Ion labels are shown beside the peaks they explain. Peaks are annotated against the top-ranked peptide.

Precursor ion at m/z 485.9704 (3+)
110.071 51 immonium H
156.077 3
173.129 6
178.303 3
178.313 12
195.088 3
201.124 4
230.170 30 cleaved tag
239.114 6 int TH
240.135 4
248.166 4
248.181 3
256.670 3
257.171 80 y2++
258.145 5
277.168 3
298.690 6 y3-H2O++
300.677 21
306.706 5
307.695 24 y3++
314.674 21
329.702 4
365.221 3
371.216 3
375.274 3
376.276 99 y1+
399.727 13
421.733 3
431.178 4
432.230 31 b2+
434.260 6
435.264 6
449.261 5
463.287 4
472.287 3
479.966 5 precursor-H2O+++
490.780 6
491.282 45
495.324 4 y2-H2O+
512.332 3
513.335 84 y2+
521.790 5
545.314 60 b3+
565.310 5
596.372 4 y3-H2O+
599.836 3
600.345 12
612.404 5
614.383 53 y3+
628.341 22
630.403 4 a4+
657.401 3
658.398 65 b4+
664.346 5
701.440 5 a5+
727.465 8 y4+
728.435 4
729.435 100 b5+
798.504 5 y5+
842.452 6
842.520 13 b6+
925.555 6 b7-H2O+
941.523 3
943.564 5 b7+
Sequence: [TMT6plex]-SDILAITHK[TMT6plex], 0.99
Molecular formula: C60[13C]8H116N14[15N]2O18; Share of listed intensity explained: 72%; Bond coverage: 7 of 8; Precursor neutral mass: 1454.889 Da
Another precursor seems to contribute: [TMT6plex]-GFGHIGVTVDDVHK[TMT6plex] (4+, m/z 485.53): b2+ = 434.260, b3+ = 491.282, y3+ = 612.404, b4+ = 628.341, y5+ = 842.452, y6+ = 941.523

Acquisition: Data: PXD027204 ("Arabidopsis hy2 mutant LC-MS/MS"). Taxonomy: Arabidopsis thaliana. Recorded for this sample: strain: Col-4; material: seedlings; genotype: wild type; medium: half-strength Murashige and Skoog, 1% sucrose, agar; fraction: 5. The digest was prepared with trypsin. Fragmentation was carried out by HCD, with Orbitrap Fusion Lumos as the instrument.